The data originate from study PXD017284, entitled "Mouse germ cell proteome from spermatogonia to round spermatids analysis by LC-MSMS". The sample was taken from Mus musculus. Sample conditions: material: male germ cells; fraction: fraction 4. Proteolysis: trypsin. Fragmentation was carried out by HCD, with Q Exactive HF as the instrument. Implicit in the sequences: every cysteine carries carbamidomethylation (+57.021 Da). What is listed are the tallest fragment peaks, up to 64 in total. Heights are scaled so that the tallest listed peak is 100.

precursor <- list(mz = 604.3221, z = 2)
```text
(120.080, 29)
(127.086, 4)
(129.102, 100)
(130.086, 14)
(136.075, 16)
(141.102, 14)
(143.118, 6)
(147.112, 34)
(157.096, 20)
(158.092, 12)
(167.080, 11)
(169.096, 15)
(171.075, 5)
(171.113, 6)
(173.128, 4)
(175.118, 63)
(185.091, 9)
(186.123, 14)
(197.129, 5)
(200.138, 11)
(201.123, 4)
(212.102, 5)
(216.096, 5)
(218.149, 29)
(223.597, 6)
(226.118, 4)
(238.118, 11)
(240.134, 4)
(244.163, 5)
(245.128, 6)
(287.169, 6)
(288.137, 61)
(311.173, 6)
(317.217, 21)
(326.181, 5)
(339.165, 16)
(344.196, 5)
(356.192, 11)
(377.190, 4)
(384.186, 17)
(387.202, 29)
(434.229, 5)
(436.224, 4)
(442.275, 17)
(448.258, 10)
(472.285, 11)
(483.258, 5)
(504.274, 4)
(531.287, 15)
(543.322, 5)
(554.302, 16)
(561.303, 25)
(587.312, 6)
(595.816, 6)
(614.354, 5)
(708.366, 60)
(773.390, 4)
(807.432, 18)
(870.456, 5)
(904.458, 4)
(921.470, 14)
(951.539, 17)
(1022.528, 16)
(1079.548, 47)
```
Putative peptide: KGTNVFGSLER
Confidence: 0.99
Molecular formula: C52H86N16O17; Calculated monoisotopic mass: 1206.6357 Da; Precursor mass error: -5.0 ppm; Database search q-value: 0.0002; Protein: Maternal embryonic leucine zipper kinase (Melk, Q61846)
What each peak is:
```text
(120.080, 29) = immonium F
(127.086, 4) = ?
(129.102, 100) = ?
(130.086, 14) = ?
(136.075, 16) = ?
(141.102, 14) = ?
(143.118, 6) = ?
(147.112, 34) = ?
(157.096, 20) = ?
(158.092, 12) = y1-NH3
(167.080, 11) = ?
(169.096, 15) = b2-NH3
(171.075, 5) = ?
(171.113, 6) = ?
(173.128, 4) = internal SL-CO
(175.118, 63) = y1
(185.091, 9) = ?
(186.123, 14) = b2
(197.129, 5) = ?
(200.138, 11) = ?
(201.123, 4) = internal SL
(212.102, 5) = ?
(216.096, 5) = internal TN
(218.149, 29) = ?
(223.597, 6) = ?
(226.118, 4) = ?
(238.118, 11) = ?
(240.134, 4) = ?
(244.163, 5) = ?
(245.128, 6) = ?
(287.169, 6) = b3
(288.137, 61) = ?
(311.173, 6) = ?
(317.217, 21) = ?
(326.181, 5) = ?
(339.165, 16) = ?
(344.196, 5) = ?
(356.192, 11) = ?
(377.190, 4) = ?
(384.186, 17) = b4-NH3
(387.202, 29) = b8-H2O^2+
(434.229, 5) = ?
(436.224, 4) = ?
(442.275, 17) = ?
(448.258, 10) = ?
(472.285, 11) = ?
(483.258, 5) = b5-NH3
(504.274, 4) = y4
(531.287, 15) = ?
(543.322, 5) = ?
(554.302, 16) = ?
(561.303, 25) = y5
(587.312, 6) = ?
(595.816, 6) = prec-NH3^2+
(614.354, 5) = ?
(708.366, 60) = y6
(773.390, 4) = b8-H2O
(807.432, 18) = y7
(870.456, 5) = ?
(904.458, 4) = y8-NH3
(921.470, 14) = y8
(951.539, 17) = ?
(1022.528, 16) = y9
(1079.548, 47) = y10
```